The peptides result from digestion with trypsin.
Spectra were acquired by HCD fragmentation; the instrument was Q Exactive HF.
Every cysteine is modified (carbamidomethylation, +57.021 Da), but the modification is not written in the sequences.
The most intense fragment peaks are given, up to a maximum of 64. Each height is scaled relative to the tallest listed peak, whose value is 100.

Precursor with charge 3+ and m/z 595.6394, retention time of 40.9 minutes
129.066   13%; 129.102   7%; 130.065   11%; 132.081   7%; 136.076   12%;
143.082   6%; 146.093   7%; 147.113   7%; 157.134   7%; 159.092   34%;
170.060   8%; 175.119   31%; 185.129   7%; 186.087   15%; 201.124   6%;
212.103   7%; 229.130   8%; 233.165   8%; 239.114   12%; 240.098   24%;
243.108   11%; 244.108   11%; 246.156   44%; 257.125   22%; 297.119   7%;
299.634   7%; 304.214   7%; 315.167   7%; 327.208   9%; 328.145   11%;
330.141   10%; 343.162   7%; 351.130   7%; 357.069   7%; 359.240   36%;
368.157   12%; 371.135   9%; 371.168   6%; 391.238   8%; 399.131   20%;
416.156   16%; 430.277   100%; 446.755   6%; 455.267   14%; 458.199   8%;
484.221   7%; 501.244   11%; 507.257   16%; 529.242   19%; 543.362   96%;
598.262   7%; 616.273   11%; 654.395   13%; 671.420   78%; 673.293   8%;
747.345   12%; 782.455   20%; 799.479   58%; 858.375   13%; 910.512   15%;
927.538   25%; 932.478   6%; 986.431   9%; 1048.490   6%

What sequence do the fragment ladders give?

With m/z 595.6394 and charge 3+, the precursor has a neutral mass of 1783.896 Da.

y ladder as read from the C-terminus, with water plus a proton (19.018) as the base:
y1 175.119: +156.101 = R
y2 246.156: +71.037 = A
y3 359.240: +113.084 = L/I
y4 430.277: +71.037 = A
y5 543.362: +113.085 = L/I
y6 671.420: +128.058 = Q
y7 799.479: +128.059 = Q
y8 927.538: +128.059 = Q
Difference between MH+ and the last y ion: 857.37 = a gap, left open

The b ions, taken from the N-terminus, build up from a proton (1.007):
b2 244.108: +243.101 = perhaps D + Q, or E + N, or G + W (order unknown)
b4 416.156: +172.048 = perhaps D + G (order unknown)
b5 529.242: +113.086 = L/I
b6 616.273: +87.031 = S
b7 673.293: +57.020 = G
b9 858.375: +185.082 = perhaps A + N, or G + Q (order unknown)
b10 986.431: +128.056 = Q

The steps fix <243.101><172.048>LSG<185.082>QQQLALAR, where a mass stands for residues that they leave open. Any L could be I.

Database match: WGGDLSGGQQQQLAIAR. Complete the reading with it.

243.101: WG, 243.101 by calculation
172.048: GD, 172.048 by calculation
185.082: GQ, 185.080 by calculation
Whole peptide: calculated 1783.897 Da, measured 1783.896.

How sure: 99%
Explained peaks:
157.134  internal LA-CO
159.092  immonium W
175.119  y1
185.129  internal LA
186.087  internal GQ
201.124  internal LS
229.130  y2-NH3
243.108  internal GGQ
244.108  b2
246.156  y2
257.125  internal QQ
315.167  internal LSGG
330.141  internal SGGQ
343.162  internal GGDL
359.240  y3
371.168  internal GGQQ
416.156  b4
430.277  y4
501.244  a5
529.242  b5
543.362  y5
598.262  b6-H2O
616.273  b6
654.395  y6-NH3
671.420  y6
673.293  b7
782.455  y7-NH3
799.479  y7
858.375  b9
910.512  y8-NH3
927.538  y8
986.431  b10